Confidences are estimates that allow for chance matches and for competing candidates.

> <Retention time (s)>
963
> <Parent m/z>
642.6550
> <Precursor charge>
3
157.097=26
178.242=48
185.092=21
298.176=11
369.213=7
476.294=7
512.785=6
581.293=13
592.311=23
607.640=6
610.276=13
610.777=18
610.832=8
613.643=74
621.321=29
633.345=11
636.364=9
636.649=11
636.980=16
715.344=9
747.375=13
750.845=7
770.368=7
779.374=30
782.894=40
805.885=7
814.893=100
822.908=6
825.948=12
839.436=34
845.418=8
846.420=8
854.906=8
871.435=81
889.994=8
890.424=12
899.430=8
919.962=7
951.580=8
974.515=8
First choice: SPLAQM(ox)EEERREHVAK
Confidence in the match: 99%
Theoretical neutral mass: 1924.9425 Da; Share of listed intensity explained: 72%; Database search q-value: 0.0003; Protein's organism: Homo sapiens; Neutral mass: 1924.943 Da; Order not shown by the fragments: M6-E8, E9-V14
Peaks accounted for: 157.097 -> a2, 185.092 -> b2, 298.176 -> b3, 369.213 -> b4, 512.785 -> y8^2, 581.293 -> y14^3, 613.643 -> y15^3, 621.321 -> precursor-CH4SO^3, 636.649 -> precursor-H2O^3, 636.980 -> precursor-NH3^3, 715.344 -> y11^2, 747.375 -> y12-CH4SO^2, 770.368 -> y12-H2O^2, 779.374 -> y12^2, 782.894 -> y13-CH4SO^2, 805.885 -> y13-H2O^2, 814.893 -> y13^2, 839.436 -> y14-CH4SO^2, 854.906 -> b14^2, 871.435 -> y14^2, 890.424 -> b15^2, 919.962 -> y15^2

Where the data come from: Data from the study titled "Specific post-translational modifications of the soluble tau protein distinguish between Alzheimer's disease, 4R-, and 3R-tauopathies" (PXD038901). Species sampled: Homo sapiens. The sample: material: post mortem brain cortex. The peptides come from proteins digested with trypsin. Setup: Orbitrap Fusion Lumos, HCD.